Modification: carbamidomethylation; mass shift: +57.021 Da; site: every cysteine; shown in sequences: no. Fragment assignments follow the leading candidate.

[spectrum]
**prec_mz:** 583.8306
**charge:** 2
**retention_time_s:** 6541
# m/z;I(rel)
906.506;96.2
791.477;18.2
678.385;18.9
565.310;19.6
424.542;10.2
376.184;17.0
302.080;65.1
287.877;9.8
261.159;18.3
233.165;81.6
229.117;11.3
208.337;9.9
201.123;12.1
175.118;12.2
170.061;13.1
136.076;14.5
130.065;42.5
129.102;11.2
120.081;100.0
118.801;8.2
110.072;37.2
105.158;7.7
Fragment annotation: 120.081 [immonium F]; 136.076 [immonium Y]; 175.118 [y1]; 201.123 [int(LD-CO)]; 229.117 [int(LD)]; 233.165 [a2]; 261.159 [b2]; 376.184 [b3]; 565.310 [y4]; 678.385 [y5]; 791.477 [y6]; 906.506 [y7]
Possible sequences:
1) FLDILNLYR (0.99)
Calculated monoisotopic mass: 1165.6495 Da; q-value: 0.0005; Stretches of unproven order: F1-L2, N6-Y8

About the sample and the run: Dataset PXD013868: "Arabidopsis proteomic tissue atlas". Organism(s): Arabidopsis thaliana. Sample conditions: strain: Columbia-0; genotype: wild type. Proteins were proteolysed with trypsin. Acquired on Q Exactive HF with HCD.